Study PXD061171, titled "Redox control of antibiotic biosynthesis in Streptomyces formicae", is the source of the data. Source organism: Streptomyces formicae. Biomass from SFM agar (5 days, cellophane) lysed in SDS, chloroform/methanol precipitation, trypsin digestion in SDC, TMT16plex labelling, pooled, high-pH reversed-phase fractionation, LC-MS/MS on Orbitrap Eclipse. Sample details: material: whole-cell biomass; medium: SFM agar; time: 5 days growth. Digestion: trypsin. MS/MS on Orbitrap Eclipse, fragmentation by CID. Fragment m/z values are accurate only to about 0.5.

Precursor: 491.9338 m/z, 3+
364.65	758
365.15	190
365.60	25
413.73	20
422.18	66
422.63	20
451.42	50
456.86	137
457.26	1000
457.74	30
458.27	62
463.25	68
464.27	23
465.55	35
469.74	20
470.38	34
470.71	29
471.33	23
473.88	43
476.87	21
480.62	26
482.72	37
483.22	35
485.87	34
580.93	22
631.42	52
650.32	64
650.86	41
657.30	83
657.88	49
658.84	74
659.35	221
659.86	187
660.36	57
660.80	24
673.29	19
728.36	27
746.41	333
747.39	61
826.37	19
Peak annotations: 364.65 = y6 2+, 457.26 = y8 2+, 463.25 = b2, 631.42 = b4, 746.41 = b5, 650.32 = b10 2+, 464.27 = b2 isotope, 747.39 = b5 isotope
Leading candidate: (tmtpro)-SAPADGGRPWR
Confidence: high
Alternative assignments: none found
PTMs: a TMTpro tag on the N-terminus | Formula: C58[13C]7H101N19[15N]2O18 | Calculated monoisotopic mass: 1472.7809 Da | Precursor error: -0.9 ppm | Bonds covered: 5 of 10 | Source protein: ABC transporter integral membrane protein (KY5_6927, A0A291QKH0) | Protein positions: 15-25 | Organism: Streptomyces formicae